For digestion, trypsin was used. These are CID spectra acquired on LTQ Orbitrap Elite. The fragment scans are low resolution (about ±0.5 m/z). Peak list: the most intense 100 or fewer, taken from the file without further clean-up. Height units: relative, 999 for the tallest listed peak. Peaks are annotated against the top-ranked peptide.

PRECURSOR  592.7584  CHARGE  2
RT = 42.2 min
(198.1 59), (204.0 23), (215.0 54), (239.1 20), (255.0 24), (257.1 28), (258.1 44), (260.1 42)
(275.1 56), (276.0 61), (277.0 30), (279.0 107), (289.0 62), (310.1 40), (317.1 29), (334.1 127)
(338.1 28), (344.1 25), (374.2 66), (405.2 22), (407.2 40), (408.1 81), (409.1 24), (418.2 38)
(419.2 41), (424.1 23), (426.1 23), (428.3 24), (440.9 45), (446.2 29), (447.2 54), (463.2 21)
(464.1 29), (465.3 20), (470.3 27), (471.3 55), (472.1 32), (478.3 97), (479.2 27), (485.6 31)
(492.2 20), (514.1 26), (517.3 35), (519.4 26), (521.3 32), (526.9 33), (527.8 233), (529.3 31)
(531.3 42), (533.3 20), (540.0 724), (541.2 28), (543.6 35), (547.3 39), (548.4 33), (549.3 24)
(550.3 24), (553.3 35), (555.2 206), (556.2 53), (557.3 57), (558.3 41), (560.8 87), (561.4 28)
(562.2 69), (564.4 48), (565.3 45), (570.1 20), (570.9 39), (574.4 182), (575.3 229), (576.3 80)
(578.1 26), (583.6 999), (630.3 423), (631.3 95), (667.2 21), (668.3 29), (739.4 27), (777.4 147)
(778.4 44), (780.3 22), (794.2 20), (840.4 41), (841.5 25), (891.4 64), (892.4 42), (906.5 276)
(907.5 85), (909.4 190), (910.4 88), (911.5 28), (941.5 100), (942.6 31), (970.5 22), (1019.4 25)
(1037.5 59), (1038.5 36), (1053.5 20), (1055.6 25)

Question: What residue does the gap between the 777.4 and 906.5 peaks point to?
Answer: Gap: 129.1 | Match: glutamate (E) | Residue mass: 129.0

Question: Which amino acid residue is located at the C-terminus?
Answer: Arginine (R)

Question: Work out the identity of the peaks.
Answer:
y3 +ETR: 405.2
y4 +Q: 533.3
y5 +P: 630.3
y6 +F: 777.4
y7 +E: 906.5
y8 +M: 1037.5
b2 +M(ox)M: 279.0
b3 +E: 408.1
b4 +F: 555.2
b6 +PQ: 780.3
b7 +E: 909.4
b7-H2O: 891.4
parent-H2O(2+): 583.6
b3 isotope: 409.1
b4 isotope: 556.2
y5 isotope: 631.3
y6 isotope: 778.4
y7 isotope: 907.5
b7 isotope: 910.4
y8 isotope: 1038.5

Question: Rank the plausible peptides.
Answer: M(ox)MEFPQETR
Conf.: strong
Alternatives: MM(ox)EFPQETR [very weak]

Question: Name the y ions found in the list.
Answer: y3, y4, y5, y6, y7 and y8.